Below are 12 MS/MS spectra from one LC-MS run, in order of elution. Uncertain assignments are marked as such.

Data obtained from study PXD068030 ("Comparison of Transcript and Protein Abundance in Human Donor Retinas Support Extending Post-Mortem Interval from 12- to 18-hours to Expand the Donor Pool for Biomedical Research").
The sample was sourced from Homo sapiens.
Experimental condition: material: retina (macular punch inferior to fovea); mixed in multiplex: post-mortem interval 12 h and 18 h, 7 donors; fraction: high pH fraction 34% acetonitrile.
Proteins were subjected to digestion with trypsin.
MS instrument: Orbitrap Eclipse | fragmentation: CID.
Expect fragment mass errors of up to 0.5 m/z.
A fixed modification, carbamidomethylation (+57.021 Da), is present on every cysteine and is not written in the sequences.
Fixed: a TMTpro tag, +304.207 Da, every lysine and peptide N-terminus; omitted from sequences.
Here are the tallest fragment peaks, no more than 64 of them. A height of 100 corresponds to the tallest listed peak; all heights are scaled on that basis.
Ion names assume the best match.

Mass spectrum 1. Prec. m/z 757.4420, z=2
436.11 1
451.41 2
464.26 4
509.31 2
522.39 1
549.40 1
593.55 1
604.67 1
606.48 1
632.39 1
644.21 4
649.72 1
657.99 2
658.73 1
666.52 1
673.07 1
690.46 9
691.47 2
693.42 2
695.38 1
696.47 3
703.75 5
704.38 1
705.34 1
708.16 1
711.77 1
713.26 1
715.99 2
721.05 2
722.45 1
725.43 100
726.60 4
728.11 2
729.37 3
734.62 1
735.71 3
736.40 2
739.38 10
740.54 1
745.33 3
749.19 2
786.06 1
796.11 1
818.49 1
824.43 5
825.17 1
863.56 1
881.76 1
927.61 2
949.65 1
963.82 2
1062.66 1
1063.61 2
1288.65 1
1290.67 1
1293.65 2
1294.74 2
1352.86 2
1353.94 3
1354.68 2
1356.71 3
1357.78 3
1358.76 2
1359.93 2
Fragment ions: y4 690.46, b4 824.43, b3 696.47, b7 1063.61, y4 13C 691.47
ID: M[Oxidation]LMQPAAK
Estimated probability: 0.55
Also possible: MLM[Oxidation]QPAAK (0.35)
Organism: Homo sapiens

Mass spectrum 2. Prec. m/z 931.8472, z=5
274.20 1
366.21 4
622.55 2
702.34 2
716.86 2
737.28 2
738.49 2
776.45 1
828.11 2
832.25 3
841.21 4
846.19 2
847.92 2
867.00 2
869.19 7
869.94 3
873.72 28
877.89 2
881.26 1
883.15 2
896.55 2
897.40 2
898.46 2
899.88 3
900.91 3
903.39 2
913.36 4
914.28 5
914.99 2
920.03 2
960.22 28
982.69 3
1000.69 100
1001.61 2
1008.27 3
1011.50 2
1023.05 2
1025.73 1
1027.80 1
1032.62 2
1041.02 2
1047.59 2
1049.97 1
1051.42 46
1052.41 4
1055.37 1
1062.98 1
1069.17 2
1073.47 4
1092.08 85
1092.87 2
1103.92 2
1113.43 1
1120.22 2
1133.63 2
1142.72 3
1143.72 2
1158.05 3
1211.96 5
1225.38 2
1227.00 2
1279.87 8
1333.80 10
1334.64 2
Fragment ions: y23+++ 867.00, y20++ 1120.22
ID: VPVYETPAGWRFFSNLMDSGRCNLCGEESFGTGSDHLR as its M+2 isotope
Estimated probability: 0.25
Also possible: HGGAGGSPSVTWARASSSLSSSSSSSSAASSLDADEDGPMPSRNR (0.20); other (0.55)

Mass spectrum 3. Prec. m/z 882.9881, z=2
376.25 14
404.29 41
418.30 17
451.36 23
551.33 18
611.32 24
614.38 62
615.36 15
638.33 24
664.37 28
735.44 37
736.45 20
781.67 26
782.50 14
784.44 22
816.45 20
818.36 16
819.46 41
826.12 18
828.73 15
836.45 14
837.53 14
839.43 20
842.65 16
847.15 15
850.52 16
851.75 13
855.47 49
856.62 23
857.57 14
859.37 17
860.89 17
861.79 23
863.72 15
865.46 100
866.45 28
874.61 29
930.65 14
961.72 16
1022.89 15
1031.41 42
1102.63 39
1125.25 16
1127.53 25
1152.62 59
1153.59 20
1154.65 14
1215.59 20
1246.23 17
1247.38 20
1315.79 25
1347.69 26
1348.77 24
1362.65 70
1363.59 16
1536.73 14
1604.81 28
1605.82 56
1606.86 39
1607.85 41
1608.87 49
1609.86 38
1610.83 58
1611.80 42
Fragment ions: y4 781.67, y9 1347.69, y7 1127.53, y9 13C 1348.77, b3 638.33, y2 611.32, y1 451.36, b1 418.30, y4 13C 782.50
ID: LGYSMQGLCK
Estimated probability: 0.60
Also possible: other (0.40)

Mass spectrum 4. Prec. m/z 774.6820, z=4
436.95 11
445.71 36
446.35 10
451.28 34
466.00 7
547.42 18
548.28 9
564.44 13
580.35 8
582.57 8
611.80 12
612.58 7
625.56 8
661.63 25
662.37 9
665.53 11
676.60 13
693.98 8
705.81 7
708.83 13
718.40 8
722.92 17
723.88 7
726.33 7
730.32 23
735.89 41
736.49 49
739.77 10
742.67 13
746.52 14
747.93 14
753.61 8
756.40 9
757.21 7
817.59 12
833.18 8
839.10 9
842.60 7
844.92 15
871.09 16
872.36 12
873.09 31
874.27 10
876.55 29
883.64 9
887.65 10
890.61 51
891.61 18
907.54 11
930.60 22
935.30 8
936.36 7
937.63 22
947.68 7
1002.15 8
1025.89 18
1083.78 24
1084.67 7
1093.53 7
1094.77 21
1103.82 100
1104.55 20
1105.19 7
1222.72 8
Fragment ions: b12++ 1103.82, y5 890.61, y7++ 735.89, y5++ 445.71, y1 451.28, y9++ 873.09, y12++ 1083.78, y10++ 937.63, b5 930.60, b12-H2O++ 1094.77, y5 13C 891.61, y2-NH3 or b6++ 547.42, y12+++ 722.92, y2 564.44, b8++ 676.60, b4 817.59, y3 665.53, b11++ 887.65, y10+++ 625.56, b7 1222.72, y11++ 1002.15, b3 718.40, y9+++ 582.57, b6 1093.53
ID: IWNVIYEEN[Deamidated]CFKPQTIK
Estimated probability: 0.85
Also possible: other (0.15)
Calculated monoisotopic mass: 3094.6983 Da
Organism: Homo sapiens
Order not fixed by the main ion series: I1-N3, N9-C10, P13-Q14

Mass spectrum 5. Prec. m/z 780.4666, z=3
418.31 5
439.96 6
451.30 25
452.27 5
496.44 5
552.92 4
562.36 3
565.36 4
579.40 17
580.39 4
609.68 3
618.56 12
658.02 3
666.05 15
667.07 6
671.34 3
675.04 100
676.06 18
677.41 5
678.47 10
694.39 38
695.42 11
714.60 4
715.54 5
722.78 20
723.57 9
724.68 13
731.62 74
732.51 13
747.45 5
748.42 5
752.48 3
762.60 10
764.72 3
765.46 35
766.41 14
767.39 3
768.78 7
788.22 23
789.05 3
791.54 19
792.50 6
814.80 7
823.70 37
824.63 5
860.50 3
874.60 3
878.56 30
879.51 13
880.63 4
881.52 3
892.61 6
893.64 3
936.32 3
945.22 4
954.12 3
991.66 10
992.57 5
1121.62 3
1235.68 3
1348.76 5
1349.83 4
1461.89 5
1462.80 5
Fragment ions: b9++ 675.04, b10++ 731.62, y3 694.39, b12++ 823.70, y4 765.46, y5 878.56, y1 451.30, b11++ 788.22, b4 791.54, y2 579.40, b9-H2O++ 666.05, y4 13C 766.41, y10++ 724.68, y5 13C 879.51, b8++ 618.56, y3 13C 695.42, b3 678.47, y6 991.66, y5++ 439.96, b5 892.61, b4 13C 792.50, b10 1461.89, y4-H2O 747.45, y1 13C 452.27, y6 13C 992.57, y6++ 496.44, y3-NH3 677.41, b1 418.31, b9 1348.76, b10 13C 1462.80, b14++ 945.22, b9 13C 1349.83, b2 565.36, y2 13C 580.39, b5 13C 893.64, b8 1235.68, y5-H2O 860.50, b5-H2O 874.60, y2-NH3 562.36, b7 1121.62
ID: IFLLTN[Deamidated]NNLLLADQK
Estimated probability: 0.55
Also possible: IFLLTNN[Deamidated]NLLLADQK (0.40); IFLLTNNN[Deamidated]LLLADQK (0.05)
Organism: Homo sapiens

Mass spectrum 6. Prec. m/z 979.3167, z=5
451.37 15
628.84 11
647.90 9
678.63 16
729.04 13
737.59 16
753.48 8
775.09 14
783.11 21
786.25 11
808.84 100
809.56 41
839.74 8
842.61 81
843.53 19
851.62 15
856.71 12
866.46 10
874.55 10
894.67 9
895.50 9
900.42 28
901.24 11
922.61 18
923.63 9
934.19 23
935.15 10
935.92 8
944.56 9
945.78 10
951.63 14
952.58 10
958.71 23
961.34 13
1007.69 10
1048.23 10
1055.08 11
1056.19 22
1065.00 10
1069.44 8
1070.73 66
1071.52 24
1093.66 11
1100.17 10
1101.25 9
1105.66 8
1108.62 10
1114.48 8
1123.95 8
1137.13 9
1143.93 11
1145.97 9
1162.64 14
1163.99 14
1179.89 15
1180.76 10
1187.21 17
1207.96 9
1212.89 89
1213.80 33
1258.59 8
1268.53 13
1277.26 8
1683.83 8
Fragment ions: y17++ or y28+++ 1212.89, b12++ 842.61, y24+++ 1070.73, y4-NH3 809.56, y1 451.37, y18+++ 851.62, y7-H2O 1093.66, b7-NH3 or y25+++ 1108.62, b5-H2O 866.46, b12 1683.83, b17++ 1114.48
ID: AYPFTLQMVTNLPCSVTLQPGPEDAGKPCGIDFEVK
Estimated probability: 0.90
Calculated monoisotopic mass: 4891.5420 Da
Organism: Homo sapiens
Order not fixed by the main ion series: A1-L12, P13-T17, Q19-V35

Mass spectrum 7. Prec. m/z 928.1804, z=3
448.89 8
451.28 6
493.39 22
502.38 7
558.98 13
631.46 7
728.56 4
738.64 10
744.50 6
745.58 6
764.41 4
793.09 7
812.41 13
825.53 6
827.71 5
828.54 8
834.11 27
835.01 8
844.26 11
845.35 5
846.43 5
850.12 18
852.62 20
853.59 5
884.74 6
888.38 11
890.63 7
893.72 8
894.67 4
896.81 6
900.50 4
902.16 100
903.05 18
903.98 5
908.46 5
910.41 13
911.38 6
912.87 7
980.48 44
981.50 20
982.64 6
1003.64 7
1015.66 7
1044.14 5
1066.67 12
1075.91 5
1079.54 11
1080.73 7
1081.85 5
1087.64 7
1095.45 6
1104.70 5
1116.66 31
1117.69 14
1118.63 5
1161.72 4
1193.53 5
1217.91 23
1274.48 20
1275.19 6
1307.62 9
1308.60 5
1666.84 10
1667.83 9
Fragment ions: b14++ 902.16, y9 980.48, b8 1116.66, y15++ 834.11, b20++ 1217.91, b21++ 1274.48, y9 13C 981.50, b13++ 852.62, b8 13C 1117.69, b8++ 558.98, b17-H2O++ 1066.67, y10 1079.54, b11++ 738.64, y15 1666.84, y12 1307.62, y15 13C 1667.83, b5-NH3 828.54, b7 1003.64, y10 13C 1080.73, b3 631.46, y16++ 890.63, b4 744.50, y12 13C 1308.60, y11 1193.53
ID: NVLITSALPYVNNVPHLGNIIGC
Estimated probability: 0.99
Calculated monoisotopic mass: 2781.5172 Da
Organism: Homo sapiens
Order not fixed by the main ion series: N1-L3, T5-A7, P9-V11, P15-I20, G22-C23

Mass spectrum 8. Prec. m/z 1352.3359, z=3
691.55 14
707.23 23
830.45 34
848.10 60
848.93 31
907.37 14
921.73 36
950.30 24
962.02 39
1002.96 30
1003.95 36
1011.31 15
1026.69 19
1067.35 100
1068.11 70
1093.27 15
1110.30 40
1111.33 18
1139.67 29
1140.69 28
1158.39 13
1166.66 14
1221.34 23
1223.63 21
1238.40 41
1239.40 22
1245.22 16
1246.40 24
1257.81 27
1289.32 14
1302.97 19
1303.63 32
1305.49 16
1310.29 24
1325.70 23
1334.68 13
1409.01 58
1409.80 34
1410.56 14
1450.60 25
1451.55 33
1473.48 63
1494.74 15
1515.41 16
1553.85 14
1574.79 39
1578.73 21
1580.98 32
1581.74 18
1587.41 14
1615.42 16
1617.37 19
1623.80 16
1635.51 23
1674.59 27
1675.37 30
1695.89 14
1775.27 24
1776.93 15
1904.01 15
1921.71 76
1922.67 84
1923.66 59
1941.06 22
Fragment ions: b15++ 1067.35, y17 13C 1922.67, y17 1921.71, b22++ 1473.48, b12++ 848.10, b21++ 1409.01, y11 1238.40, y10 1110.30, b13++ 921.73, b4 830.45, b19++ 1303.63, b14++ 1002.96, b7 1139.67, b26++ 1674.59, y13 1450.60, b28++ 1775.27, y9 950.30, b18++ 1246.40, y6 707.23, y11-NH3 1221.34, y11 13C 1239.40, b31++ 1941.06, b25++ 1617.37, b6 1026.69, y10 13C 1111.33, y26++ 1515.41, y10-NH3 1093.27, b17++ 1166.66, b9++ 691.55
ID: HLFQPVINQVVDFYQ[Deamidated]PTCIVLQCGADSLGCDR
Estimated probability: 0.30
Also possible: HLFQPVINQVVDFYQPTCIVLQ[Deamidated]CGADSLGCDR (0.20); HLFQPVIN[Deamidated]QVVDFYQPTCIVLQCGADSLGCDR (0.15); HLFQPVINQ[Deamidated]VVDFYQPTCIVLQCGADSLGCDR (0.05); other (0.30)

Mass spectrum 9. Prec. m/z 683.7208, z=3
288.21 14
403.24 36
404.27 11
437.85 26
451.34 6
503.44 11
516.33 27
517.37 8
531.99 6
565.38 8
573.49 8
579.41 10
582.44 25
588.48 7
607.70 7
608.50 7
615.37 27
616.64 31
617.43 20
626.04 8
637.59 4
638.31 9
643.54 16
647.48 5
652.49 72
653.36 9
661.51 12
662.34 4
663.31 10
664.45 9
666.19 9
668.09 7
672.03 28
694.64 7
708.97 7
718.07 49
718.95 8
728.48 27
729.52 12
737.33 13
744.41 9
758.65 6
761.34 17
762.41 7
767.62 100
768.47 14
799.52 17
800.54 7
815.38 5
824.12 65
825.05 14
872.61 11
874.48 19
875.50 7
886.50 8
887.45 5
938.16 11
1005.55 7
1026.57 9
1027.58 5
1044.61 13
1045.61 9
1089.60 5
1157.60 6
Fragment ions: b12++ 767.62, b10-H2O++ 652.49, b13++ 824.12, b11++ 718.07, y3 403.24, b9-H2O++ 616.64, y6 728.48, y4 516.33, y5 615.37, b8++ 582.44, b5 874.48, b4 761.34, y7 799.52, y2 288.21, y10 or b7-H2O 1044.61, b10++ 661.51, y6 13C 729.52, b14-H2O++ 872.61, b15++ 938.16, b6++ 503.44, y11-H2O++ 579.41, b4-NH3 744.41, y10-H2O 1026.57, y4 13C 517.37, y8 886.50, b8-H2O++ 573.49, b9++ 626.04, b5 13C 875.50, b6 1005.55, y7 13C 800.54, b4 13C 762.41, b11-H2O++ 708.97, y11++ 588.48, y11-H2O 1157.60, y8 13C 887.45, b3 647.48
ID: VWGNLMGTSALVLDLR
Estimated probability: 0.99
Calculated monoisotopic mass: 2048.1413 Da
Organism: Homo sapiens
Order not fixed by the main ion series: V1-G3, G7-T8

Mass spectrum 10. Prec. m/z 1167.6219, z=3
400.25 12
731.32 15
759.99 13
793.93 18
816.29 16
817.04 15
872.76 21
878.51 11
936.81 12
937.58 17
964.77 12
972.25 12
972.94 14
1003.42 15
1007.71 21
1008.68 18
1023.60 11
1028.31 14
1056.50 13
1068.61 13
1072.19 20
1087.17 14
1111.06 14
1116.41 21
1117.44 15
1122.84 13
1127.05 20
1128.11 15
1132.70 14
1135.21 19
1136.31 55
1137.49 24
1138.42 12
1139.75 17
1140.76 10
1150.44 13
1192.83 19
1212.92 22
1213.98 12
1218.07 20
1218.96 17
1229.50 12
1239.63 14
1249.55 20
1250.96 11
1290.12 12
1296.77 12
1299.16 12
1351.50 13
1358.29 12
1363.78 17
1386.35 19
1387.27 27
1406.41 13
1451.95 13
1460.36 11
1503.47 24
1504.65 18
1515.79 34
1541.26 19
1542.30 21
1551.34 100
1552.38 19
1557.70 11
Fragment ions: b16++ 1007.71, b13++ 872.76, y9 1116.41, b25-H2O++ 1541.26, b22++ 1386.35, y9 13C 1117.44, y8 1003.42, b20-H2O++ 1239.63, b14++ 936.81, y3 400.25, y10 1229.50, b15++ 972.25, y15++ 878.51
ID: FLSAFHEPQVGLIQAAQQLLCDEQAPQR as its M+2 isotope
Estimated probability: 0.35
Also possible: FLSAFHEPQ[Deamidated]VGLIQAAQQLLCDEQAPQR as its M+1 isotope (0.20); FLSAFHEPQVGLIQAAQQ[Deamidated]LLCDEQAPQR as its M+1 isotope (0.05); FLSAFHEPQVGLIQAAQ[Deamidated]QLLCDEQAPQR as its M+1 isotope (0.05); other (0.35)

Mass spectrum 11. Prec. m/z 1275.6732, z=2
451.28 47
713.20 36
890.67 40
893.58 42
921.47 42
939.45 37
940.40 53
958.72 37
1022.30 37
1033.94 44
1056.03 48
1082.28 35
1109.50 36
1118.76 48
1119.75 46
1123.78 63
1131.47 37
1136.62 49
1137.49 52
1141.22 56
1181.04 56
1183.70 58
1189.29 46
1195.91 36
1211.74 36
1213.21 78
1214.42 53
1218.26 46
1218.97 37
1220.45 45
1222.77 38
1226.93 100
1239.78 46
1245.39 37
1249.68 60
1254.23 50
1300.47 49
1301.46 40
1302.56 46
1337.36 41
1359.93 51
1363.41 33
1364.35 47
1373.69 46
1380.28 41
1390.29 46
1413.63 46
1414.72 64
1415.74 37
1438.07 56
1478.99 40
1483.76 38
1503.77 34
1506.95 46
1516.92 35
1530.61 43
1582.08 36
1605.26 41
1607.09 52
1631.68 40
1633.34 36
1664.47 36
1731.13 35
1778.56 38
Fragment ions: b8 1249.68, b7 1136.62, y8 1300.47, y1 451.28, y9 1413.63, y8 13C 1301.46, y5 939.45
ID: LLELFTDLSCNPEMMK as its M+1 isotope
Estimated probability: 0.65
Also possible: other (0.35)

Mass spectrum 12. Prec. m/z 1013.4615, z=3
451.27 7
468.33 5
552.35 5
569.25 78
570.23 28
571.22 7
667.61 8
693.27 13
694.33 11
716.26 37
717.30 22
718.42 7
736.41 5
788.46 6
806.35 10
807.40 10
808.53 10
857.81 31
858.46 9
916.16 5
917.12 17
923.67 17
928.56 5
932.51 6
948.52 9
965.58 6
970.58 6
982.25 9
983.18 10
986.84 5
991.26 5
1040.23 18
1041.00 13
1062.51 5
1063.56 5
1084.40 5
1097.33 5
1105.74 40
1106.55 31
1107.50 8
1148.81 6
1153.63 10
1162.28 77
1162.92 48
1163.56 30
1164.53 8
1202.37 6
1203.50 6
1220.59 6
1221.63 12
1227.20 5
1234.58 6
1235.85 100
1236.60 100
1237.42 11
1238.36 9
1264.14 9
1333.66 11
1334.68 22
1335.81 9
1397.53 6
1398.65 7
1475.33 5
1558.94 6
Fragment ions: b18++ 1235.85, y5 569.25, b17++ 1162.28, b16++ 1105.74, y6 716.26, b8 1163.56, y5 13C 570.23, y6 13C 717.30, b15++ 1040.23, b13++ 917.12, b14++ 982.25, b5 948.52, b8 13C 1164.53, b4 788.46, b9 1234.58, b10 1397.53
ID: IEQLCSGAAYCQFMDMLFPGCVH
Estimated probability: 0.90
Calculated monoisotopic mass: 3037.3589 Da
Organism: Homo sapiens
Order not fixed by the main ion series: I1-L4, S6-A8, C11-F13, P19-H23